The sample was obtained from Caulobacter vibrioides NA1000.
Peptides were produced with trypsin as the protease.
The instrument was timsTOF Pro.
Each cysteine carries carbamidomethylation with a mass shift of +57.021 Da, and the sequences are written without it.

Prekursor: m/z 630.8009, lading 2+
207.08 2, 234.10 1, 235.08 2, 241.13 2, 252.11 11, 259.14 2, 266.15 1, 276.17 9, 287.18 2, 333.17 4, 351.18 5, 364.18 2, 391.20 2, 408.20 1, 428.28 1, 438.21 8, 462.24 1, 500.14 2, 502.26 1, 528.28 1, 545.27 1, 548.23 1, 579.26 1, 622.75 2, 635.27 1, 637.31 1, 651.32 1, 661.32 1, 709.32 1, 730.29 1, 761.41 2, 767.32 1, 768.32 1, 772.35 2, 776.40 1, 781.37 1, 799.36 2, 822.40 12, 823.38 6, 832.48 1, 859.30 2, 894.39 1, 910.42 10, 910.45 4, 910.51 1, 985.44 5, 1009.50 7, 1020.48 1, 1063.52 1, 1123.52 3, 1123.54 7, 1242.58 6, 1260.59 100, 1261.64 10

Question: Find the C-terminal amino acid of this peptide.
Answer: R (arginine).

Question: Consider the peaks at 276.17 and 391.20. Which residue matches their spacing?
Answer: With a residue mass of 115.03, aspartate (D) matches the gap of 115.03.

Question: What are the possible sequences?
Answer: HNVSPTYADTR
Confidence: confident

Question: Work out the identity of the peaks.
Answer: b2-18 at 234.10, b2-17 at 235.08, b2 at 252.11, y2-17 at 259.14, y2 at 276.17, b3-18 at 333.17, b3 at 351.18, y3 at 391.20, b4 at 438.21, y4 at 462.24, y6-17 at 709.32, b7-18 at 781.37, b7 at 799.36, y7 at 823.38, y8 at 910.42, b9 at 985.44, y9 at 1009.50, y10 at 1123.54, parent at 1260.59

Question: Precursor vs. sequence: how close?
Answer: Since the calculated m/z is 630.8020, the error works out to -1.8 ppm.

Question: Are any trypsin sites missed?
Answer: It has none.

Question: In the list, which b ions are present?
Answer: b2, b3, b4, b7 and b9.

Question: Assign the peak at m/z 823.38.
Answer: m/z 823.38 is labelled y7, which refers to the last 7 residues (PTYADTR), charge 1+.